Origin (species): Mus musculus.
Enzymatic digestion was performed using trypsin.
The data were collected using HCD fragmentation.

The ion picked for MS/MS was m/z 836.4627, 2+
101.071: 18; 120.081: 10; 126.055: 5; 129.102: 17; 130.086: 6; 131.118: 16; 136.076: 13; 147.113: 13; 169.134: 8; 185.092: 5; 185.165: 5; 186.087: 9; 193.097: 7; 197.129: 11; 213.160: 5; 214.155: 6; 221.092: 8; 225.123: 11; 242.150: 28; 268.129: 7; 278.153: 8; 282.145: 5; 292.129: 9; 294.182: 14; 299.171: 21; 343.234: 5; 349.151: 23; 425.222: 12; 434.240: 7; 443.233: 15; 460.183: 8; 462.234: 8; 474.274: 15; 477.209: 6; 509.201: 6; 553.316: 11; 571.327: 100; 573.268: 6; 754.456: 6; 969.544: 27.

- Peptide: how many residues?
  15 residues in total.

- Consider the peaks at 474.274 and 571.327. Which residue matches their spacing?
  The residue matching the gap of 97.053 is proline (P), residue mass 97.053.

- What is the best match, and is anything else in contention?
  LQGYQLPSTLPPVMK
Confidence: 0.99

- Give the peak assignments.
  571.327: y5
242.150: b2
969.544: y9
349.151: internal-QGY
299.171: b3
101.071: immonium Q
129.102: y1-H2O
474.274: y4
294.182: internal-PPV
136.076: immonium Y
147.113: y1
425.222: internal-PPVM
225.123: b2-NH3
197.129: internal-PV
292.129: internal-YQ
186.087: internal-QG
169.134: internal-PV-CO
462.234: b4
221.092: internal-GY
278.153: y2
434.240: a4
193.097: internal-GY-CO
130.086: y1-NH3
214.155: a2
573.268: b5-NH3
477.209: internal-QGYQ
185.092: internal-PS
282.145: b3-NH3